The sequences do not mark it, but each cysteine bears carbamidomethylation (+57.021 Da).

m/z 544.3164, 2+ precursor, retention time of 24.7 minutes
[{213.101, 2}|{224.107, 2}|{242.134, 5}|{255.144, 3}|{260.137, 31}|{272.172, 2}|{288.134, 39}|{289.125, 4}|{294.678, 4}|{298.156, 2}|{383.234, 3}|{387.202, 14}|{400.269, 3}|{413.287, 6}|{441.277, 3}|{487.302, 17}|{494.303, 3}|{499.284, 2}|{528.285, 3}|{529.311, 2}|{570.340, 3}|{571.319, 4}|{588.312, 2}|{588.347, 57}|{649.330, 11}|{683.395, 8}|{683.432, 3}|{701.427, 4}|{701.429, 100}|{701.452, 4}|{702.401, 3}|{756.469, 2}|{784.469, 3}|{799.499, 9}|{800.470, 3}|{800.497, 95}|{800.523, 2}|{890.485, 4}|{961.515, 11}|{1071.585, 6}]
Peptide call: TWVITSKPR
Certainty: very strong, 99%
Mods: none; Chemical formula: C50H82N14O13; Bonds covered: 6 of 8; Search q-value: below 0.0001; From protein: PDZ domain trypsin-like serine protease (CCNA_03396, A0A0H3CET4); Taxon: Caulobacter vibrioides; Measured neutral mass: 1086.618 Da
Peak annotations:
272.172,y2
400.269,y3
487.302,y4
588.347,y5
294.678,y5^2+
701.429,y6
800.497,y7
288.134,b2
387.202,b3
255.144,y2-NH3
383.234,y3-NH3
570.340,y5-H2O
571.319,y5-NH3
260.137,a2

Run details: In terms of species, the sample is from Caulobacter vibrioides NA1000. Conditions of this sample: strain: NA1000; material: whole cells. The proteins were cleaved with trypsin. Note that the instrument was timsTOF Pro.